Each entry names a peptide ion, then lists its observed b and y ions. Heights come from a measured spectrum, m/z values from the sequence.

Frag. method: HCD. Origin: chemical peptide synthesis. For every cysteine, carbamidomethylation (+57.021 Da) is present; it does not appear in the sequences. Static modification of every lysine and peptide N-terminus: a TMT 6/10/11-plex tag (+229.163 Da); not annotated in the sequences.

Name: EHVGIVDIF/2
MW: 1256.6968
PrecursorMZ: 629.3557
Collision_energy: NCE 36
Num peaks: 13
166.086 4 y1
279.170 4 y2
326.684 80 b4^2
359.213 6 b1
383.226 36 b5^2
432.761 8 b6^2
490.274 100 b7^2
496.272 52 b2
595.340 27 b3
652.362 63 b4
765.446 26 b5
864.514 6 b6
979.541 37 b7

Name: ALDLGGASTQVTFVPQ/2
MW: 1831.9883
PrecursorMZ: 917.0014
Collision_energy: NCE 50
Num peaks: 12
147.076 39 y1
244.129 50 y2
301.207 32 b1
414.291 17 b2
490.266 1 y4
529.318 100 b3
642.402 15 b4
699.424 22 b5
756.445 48 b6
827.482 14 b7
914.514 5 b8
1015.562 1 b9

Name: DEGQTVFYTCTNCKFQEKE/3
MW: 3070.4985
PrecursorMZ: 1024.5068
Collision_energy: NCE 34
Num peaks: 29
345.197 100 b1
474.240 51 b2
505.318 59 y2
531.261 18 b3
633.877 7 y6^2
634.361 33 y3
659.320 48 b4
713.892 16 y7^2
760.367 75 b5
762.419 25 y4
770.913 18 y8^2
821.437 17 y9^2
859.436 69 b6
901.453 10 y10^2
909.488 30 y5
951.976 23 y11^2
1006.504 58 b7
1033.508 30 y12^2
1082.016 15 b14^2
1107.042 28 y13^2
1155.550 10 b15^2
1156.576 19 y14^2
1169.568 23 b8
1207.100 17 y15^2
1219.580 14 b16^2
1270.615 11 b9
1284.101 11 b17^2
1299.640 11 y17^2
1902.945 8 y11

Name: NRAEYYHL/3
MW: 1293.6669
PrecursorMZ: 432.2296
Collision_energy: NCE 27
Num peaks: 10
132.102 3 y1
250.661 1 b2^2
269.161 3 y2
350.701 3 b4^2
432.224 100 y3
513.764 47 b6^2
582.293 14 b7^2
595.287 1 y4
863.457 1 b5
1026.521 2 b6

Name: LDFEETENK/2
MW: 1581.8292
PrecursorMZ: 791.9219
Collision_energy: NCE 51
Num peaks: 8
343.254 29 b1
376.276 11 y1
458.281 100 b2
490.319 6 y2
605.350 10 b3
619.361 1 y3
734.392 10 b4
863.435 3 b5

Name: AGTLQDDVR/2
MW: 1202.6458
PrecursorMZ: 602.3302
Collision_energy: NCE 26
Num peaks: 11
175.119 6 y1
274.187 100 y2
301.207 3 b1
389.214 10 y3
459.276 2 b3
572.361 2 b4
700.419 2 b5
815.446 11 b6
903.453 3 y8
930.473 84 b7
1029.541 4 b8

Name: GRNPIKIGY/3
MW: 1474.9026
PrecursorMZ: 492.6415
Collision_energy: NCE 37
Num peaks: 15
182.081 38 y1
222.150 64 b2^2
239.103 20 y2
279.172 49 b3^2
327.698 7 b4^2
352.187 7 y3
384.240 7 b5^2
443.293 13 b2
557.336 9 b3
562.869 18 b6^2
709.445 100 y4
767.473 31 b5
822.529 18 y5
919.581 60 y6
1033.624 11 y7